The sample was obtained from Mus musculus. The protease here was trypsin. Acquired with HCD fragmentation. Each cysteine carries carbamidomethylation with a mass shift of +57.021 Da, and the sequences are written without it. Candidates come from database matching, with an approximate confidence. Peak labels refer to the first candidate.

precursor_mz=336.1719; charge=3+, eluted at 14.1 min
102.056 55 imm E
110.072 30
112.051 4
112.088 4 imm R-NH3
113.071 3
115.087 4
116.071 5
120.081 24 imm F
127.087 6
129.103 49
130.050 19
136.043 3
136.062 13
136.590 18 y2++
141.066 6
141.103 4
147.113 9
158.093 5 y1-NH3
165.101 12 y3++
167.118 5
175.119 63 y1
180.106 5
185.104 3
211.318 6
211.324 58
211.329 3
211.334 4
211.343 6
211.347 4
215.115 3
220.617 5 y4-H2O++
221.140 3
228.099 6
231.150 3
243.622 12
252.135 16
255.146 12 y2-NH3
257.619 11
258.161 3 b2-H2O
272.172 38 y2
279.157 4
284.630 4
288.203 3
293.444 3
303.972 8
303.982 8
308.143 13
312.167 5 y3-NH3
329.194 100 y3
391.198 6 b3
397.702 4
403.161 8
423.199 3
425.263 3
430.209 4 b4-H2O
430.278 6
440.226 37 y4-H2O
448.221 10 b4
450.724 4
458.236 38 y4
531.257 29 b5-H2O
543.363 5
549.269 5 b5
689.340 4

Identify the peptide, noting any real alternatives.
{"KFDGTEGPR": "99%"}

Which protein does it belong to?
La-related protein 1 (Larp1, Q6ZQ58), residues 342 to 350.

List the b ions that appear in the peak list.
b3, b4 and b5.